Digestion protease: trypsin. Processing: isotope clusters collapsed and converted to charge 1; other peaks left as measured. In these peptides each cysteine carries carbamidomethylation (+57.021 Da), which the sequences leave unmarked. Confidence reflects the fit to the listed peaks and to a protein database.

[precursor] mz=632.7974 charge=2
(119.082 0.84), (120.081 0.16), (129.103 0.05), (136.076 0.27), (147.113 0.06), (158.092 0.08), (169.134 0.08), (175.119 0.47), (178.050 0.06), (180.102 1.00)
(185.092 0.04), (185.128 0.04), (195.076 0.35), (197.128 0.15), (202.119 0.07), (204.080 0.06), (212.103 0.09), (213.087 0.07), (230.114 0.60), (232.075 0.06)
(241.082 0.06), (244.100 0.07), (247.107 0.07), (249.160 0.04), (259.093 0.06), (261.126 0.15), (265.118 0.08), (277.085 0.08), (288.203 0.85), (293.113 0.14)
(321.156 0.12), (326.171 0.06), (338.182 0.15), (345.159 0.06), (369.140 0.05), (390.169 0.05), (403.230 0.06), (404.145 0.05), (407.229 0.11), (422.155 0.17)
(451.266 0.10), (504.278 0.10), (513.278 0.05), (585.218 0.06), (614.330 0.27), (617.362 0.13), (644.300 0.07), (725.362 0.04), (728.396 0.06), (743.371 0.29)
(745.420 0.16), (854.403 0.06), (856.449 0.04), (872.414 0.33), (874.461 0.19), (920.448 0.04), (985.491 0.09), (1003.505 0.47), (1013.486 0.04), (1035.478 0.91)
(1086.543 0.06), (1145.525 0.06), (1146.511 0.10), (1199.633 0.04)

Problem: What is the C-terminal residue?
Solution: Arginine, written R.

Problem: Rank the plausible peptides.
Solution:
- TQYEEYIYR | 99%

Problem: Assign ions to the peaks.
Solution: imm. Y (136.076); y1-NH3 (158.092); y1 (175.119); a2 (202.119); b2-H2O (212.103); b2-NH3 (213.087); b2 (230.114); y2-NH3 (321.156); y2 (338.182); int YEE-H2O (404.145); int YEE (422.155); y3 (451.266); int YEEY (585.218); y4 (614.330); y5-H2O (725.362); y5 (743.371); y6-H2O (854.403); y6 (872.414); y7 (1035.478); y8-H2O (1145.525); y8-NH3 (1146.511)

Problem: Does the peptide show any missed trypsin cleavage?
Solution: Count: 0.